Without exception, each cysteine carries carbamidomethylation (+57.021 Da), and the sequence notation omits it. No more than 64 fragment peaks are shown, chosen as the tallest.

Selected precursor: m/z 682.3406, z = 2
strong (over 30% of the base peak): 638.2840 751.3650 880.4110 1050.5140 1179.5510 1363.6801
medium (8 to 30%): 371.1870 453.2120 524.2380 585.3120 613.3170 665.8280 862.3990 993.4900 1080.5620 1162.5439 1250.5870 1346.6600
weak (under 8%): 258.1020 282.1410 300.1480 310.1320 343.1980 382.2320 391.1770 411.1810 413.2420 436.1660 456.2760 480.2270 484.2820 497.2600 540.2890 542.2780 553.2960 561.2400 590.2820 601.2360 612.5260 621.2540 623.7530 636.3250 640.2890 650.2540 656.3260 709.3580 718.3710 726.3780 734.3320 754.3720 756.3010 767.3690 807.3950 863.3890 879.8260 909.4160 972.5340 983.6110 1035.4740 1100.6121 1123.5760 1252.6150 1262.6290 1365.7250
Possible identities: {"LAEGLELNAYDR": 0.99}
Formula: C59H94N16O21 | Intensity explained: 74% | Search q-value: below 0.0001 | Protein: NADH:flavin oxidoreductase/NADH oxidase N-terminal domain-containing protein (PDIGIT_LOCUS4473, A0A9W4XGV1) | Protein positions: 395-406 | Species: Periconia digitata | Residues the ladder does not order: Y10-R12
Marked peaks: [(880.4110, "y7"), (751.3650, "y6"), (1363.6801, "precursor"), (638.2840, "y5"), (1050.5140, "y9"), (1179.5510, "y10"), (1250.5870, "y11"), (524.2380, "y4"), (613.3170, "b6"), (862.3990, "y7-H2O"), (993.4900, "y8"), (371.1870, "b4"), (1162.5439, "y10-NH3"), (453.2120, "y3"), (456.2760, "a5"), (590.2820, "y10++"), (621.2540, "y5-NH3"), (484.2820, "b5"), (863.3890, "y7-NH3"), (497.2600, "y8++"), (734.3320, "y6-NH3"), (343.1980, "a4")]

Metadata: The sample under study is from Periconia digitata. The sample: strain: Y3 (CNCM I-4278); material: mycelium. The proteins underwent trypsin digestion. Note that the instrument was timsTOF Pro.